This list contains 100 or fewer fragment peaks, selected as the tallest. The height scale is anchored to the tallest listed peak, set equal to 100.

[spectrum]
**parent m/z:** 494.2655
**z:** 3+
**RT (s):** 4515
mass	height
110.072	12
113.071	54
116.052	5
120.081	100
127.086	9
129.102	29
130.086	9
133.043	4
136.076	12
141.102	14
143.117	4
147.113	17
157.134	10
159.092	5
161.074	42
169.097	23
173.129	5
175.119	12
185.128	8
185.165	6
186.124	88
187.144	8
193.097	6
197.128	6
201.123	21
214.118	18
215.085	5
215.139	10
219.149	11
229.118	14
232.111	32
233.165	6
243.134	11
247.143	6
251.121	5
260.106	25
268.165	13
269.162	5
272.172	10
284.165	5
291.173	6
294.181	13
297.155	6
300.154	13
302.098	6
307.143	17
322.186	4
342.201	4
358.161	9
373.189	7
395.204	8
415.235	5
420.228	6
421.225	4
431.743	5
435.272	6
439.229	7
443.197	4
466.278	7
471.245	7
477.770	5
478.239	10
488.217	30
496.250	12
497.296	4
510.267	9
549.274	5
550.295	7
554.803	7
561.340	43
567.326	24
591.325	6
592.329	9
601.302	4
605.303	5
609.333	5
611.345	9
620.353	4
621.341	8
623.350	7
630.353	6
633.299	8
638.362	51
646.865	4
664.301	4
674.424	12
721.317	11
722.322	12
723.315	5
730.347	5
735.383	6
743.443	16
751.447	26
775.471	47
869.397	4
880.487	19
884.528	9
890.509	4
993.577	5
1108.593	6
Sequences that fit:
1. (cam)-MALDIEIATYRK: 75%
2. M(cam)ALDIEIATYRK: 15%
Annotated peaks for the leading candidate:
129.102	y1-H2O+
130.086	y1-NH3+
136.076	imm(Y)
147.113	y1+
161.074	a1+
232.111	a2+
260.106	b2+
284.165	y4++
300.154	ALD internal
342.201	LDI internal
358.161	DIE internal
373.189	b3+
431.743	y7-H2O++
466.278	y3+
471.245	LDIE internal
488.217	b4+
497.296	y8++
550.295	y4-NH3+
554.803	y9++
567.326	y4+
601.302	b5+
611.345	y10++
620.353	y5-H2O+
621.341	y5-NH3+
638.362	y5+
646.865	y11++
730.347	b6+
751.447	y6+
880.487	y7+
993.577	y8+
1108.593	y9+

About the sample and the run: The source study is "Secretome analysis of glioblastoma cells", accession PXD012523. Sample: Homo sapiens. Recorded for this sample: strain: LN308 glioblastoma cell line; material: conditioned medium (secretome); medium: serum-free DMEM; extract: ethanol-precipitated proteins, tryptic digest. The peptides result from digestion with trypsin. The peptide ions were fragmented by HCD; the mass spectrometer was Q Exactive.